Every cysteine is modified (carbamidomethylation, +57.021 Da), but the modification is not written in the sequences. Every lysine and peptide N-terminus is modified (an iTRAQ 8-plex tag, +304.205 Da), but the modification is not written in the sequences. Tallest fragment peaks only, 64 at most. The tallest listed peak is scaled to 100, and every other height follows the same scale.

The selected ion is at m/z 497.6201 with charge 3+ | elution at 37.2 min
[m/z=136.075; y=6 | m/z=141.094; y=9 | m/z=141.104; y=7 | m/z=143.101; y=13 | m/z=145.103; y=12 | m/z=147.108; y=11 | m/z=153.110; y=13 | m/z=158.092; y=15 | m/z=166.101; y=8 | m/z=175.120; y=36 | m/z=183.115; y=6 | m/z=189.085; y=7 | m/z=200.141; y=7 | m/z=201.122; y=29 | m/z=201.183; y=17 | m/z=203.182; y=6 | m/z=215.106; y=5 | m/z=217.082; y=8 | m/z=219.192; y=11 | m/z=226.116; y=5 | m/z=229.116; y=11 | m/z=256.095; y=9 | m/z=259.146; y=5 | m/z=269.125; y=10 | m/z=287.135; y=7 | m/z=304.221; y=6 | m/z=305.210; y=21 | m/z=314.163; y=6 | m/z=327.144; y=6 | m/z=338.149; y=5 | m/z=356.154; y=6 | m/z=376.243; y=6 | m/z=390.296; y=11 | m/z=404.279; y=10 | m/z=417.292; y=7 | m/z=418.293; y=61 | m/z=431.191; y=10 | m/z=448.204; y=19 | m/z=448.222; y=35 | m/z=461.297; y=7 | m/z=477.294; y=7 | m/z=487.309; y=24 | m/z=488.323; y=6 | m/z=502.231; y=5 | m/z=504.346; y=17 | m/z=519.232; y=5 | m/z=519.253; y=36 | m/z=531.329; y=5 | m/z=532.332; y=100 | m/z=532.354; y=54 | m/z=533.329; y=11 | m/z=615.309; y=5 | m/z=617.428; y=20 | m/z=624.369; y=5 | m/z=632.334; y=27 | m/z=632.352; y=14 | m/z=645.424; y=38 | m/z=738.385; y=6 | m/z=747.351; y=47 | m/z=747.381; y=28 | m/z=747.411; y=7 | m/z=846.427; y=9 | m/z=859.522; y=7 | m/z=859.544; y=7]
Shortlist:
#1 LNLVDLAGSER (prob. 0.90)
#2 INLVDLAGSER (prob. 0.10)
Modified residues: only the fixed ones; Chemical formula: C57[13C]7H111N18[15N]O21; Calculated mass: 1489.8407 Da; Precursor error: -1.5 ppm; Share of listed intensity explained: 57%; Backbone bonds with an ion: 8 of 10; Precursor neutral mass: 1489.838 Da; Stretches of unproven order: G8-E10
Matched peaks (top candidate): 175.12 [y_1] | 448.22 [y_4] | 519.25 [y_5] | 632.33 [y_6] | 747.35 [y_7] | 846.43 [y_8] | 418.29 [b_1] | 532.33 [b_2] | 645.42 [b_3] | 859.52 [b_5] | 158.09 [y_1-NH3] | 287.14 [y_2-NH3] | 431.19 [y_4-NH3] | 502.23 [y_5-NH3] | 615.31 [y_6-NH3] | 390.30 [a_1] | 504.35 [a_2] | 617.43 [a_3] | 189.09 [int. SE-CO] | 201.12 [int. DL-CO] | 217.08 [int. SE] | 229.12 [int. DL] | 305.21 [cleaved tag]

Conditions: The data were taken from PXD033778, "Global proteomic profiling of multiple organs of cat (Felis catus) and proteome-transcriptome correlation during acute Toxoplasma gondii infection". The sample material stems from Felis catus. Sample conditions: time: 7 days post-infection. Peptides were generated by digestion with trypsin. Measured on TripleTOF 5600.